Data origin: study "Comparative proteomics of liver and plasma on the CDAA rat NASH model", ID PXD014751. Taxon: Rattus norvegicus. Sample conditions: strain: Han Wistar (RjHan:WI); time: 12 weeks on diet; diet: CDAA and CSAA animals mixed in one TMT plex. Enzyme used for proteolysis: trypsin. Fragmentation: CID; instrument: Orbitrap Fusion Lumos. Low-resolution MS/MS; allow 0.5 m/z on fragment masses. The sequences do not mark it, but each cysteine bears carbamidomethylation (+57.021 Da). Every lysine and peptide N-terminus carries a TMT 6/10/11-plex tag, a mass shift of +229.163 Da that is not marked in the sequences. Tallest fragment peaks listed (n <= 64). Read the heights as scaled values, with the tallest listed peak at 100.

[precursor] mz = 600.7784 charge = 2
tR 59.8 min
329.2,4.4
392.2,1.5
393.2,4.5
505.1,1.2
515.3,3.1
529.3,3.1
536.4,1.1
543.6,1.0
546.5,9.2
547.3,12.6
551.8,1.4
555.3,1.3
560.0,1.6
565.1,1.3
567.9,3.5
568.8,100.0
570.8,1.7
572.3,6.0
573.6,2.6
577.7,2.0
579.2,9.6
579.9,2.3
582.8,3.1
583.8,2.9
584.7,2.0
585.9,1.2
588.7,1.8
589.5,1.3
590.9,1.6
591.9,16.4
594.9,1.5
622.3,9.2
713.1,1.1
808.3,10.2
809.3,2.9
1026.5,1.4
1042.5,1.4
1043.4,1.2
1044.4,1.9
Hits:
  YNDADM(+15.99)AR: firm
Elemental formula: C46[13C]4H78N13[15N]O18S
Intensity explained: 19%
Backbone bonds with an ion: 1 of 7
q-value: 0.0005
From protein: LRP chaperone MESD (Mesd, Q5U2R7)
Protein positions: 49-56
Taxon: Rattus norvegicus
Cleavage: one end was not made by the enzyme
Residues whose order the peaks leave open: Y1-D3, A4-R8
Peak annotations:
329.2,4.4 <none>
392.2,1.5 <none>
393.2,4.5 <none>
505.1,1.2 <none>
515.3,3.1 <none>
529.3,3.1 <none>
536.4,1.1 <none>
543.6,1.0 <none>
546.5,9.2 <none>
547.3,12.6 <none>
551.8,1.4 <none>
555.3,1.3 <none>
560.0,1.6 <none>
565.1,1.3 <none>
567.9,3.5 <none>
568.8,100.0 <none>
570.8,1.7 <none>
572.3,6.0 <none>
573.6,2.6 <none>
577.7,2.0 <none>
579.2,9.6 <y5>
579.9,2.3 <none>
582.8,3.1 <none>
583.8,2.9 <none>
584.7,2.0 <none>
585.9,1.2 <none>
588.7,1.8 <none>
589.5,1.3 <none>
590.9,1.6 <none>
591.9,16.4 <parent-H2O 2+>
594.9,1.5 <none>
622.3,9.2 <b3>
713.1,1.1 <none>
808.3,10.2 <y7 or b5>
809.3,2.9 <none>
1026.5,1.4 <none>
1042.5,1.4 <none>
1043.4,1.2 <none>
1044.4,1.9 <none>